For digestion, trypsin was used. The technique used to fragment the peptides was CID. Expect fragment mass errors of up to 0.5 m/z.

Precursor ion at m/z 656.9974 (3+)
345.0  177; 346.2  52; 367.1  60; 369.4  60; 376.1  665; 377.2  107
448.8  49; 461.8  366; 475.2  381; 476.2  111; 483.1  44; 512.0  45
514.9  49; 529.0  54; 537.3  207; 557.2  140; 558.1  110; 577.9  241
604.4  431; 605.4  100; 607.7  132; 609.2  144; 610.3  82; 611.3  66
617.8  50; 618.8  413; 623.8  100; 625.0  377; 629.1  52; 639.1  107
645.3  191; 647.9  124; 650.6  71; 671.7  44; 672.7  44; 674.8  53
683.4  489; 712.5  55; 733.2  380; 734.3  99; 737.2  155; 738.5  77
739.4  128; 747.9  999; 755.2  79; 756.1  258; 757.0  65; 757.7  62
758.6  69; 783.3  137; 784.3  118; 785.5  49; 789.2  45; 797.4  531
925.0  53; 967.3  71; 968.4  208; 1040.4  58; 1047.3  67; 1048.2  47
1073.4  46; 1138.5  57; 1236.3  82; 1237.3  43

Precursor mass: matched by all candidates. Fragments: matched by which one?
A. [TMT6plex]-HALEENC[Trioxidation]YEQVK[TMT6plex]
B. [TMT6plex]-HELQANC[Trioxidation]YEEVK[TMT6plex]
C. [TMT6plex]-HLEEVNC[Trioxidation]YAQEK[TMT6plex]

B - [TMT6plex]-HELQANC[Trioxidation]YEEVK[TMT6plex]. Ion types: b and y; matched: 11 for A, 18 for B and 8 for C.

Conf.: 90%
Fragment matches: 376.1 = y1+; 377.2 = y1+ 13C; 448.8 = y5++; 461.8 = b6++; 475.2 = y2+; 476.2 = y2+ 13C; 537.3 = b7++; 604.4 = y3+; 605.4 = y3+ 13C; 607.7 = y8-H2O++; 609.2 = b3+; 618.8 = b8++; 671.7 = y9-H2O++; 683.4 = b9++; 733.2 = y4+; 734.3 = y4+ 13C; 737.2 = b4+ or y10++; 747.9 = b10++; 797.4 = b11++; 1047.3 = y6+; 1048.2 = y6+ 13C; 1073.4 = b7+; 1236.3 = b8+; 1237.3 = b8+ 13C